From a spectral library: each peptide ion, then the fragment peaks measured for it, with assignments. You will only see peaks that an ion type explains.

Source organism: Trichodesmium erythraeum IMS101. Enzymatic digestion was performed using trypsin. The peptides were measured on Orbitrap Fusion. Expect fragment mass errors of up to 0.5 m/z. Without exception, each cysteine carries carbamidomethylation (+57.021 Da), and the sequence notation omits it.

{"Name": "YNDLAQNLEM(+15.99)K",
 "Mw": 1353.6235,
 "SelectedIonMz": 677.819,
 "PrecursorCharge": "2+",
 "mz": [261.0, 278.1, 294.1, 326.1, 376.1, 393.1, 405.1, 423.2, 536.3, 650.3, 761.3, 778.3, 849.4, 850.3, 1077.5],
 "intensity": [23, 55, 29, 18, 27, 100, 24, 21, 23, 18, 27, 28, 58, 30, 23],
 "annotation": ["b(2)-NH3", "b(2)", "y(2)", "y(5)++", "b(3)-NH3", "b(3)", "y(3)-H2O", "y(3)", "y(4)", "y(5)", "y(6)-NH3", "y(6)", "y(7)", "y(7) isotope", "y(9)"]}
Match confidence: confident